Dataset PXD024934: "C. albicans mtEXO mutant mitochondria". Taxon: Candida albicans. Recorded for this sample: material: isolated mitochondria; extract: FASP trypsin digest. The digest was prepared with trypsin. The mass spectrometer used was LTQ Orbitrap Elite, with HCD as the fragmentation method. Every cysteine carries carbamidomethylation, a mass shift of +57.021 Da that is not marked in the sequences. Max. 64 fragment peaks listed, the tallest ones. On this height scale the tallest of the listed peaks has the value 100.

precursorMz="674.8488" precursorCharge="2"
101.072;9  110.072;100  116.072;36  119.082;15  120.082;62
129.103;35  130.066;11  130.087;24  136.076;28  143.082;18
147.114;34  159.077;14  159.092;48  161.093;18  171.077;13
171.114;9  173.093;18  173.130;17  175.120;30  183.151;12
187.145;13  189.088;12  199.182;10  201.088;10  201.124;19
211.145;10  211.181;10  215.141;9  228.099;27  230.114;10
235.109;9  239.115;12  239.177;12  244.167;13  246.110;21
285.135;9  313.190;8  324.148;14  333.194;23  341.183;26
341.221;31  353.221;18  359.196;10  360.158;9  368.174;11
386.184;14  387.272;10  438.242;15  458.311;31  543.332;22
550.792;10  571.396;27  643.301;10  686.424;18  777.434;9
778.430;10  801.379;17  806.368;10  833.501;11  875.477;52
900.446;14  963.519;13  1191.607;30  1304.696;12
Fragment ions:
ion	m/z
y1	147.114
y2	333.194
y4	543.332
y6	777.434
y7	963.519
y8^2	550.792
b3	386.184
b5	643.301
b6	806.368
y1-H2O	129.103
y1-NH3	130.087
b3-H2O	368.174
imm. H	110.072
imm. F	120.082
imm. Y	136.076
imm. W	159.092
Rank 1: FTHWAYPLWK
Reliability: 0.99
Modified residues: none
Chemical formula: C70H89N15O13
Calculated monoisotopic mass: 1347.6764 Da
Mass error: +4.9 ppm
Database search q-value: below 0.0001
Taxon: Candida albicans
Precursor neutral mass: 1347.683 Da
Stretches of unproven order: F1-T2, P7-L8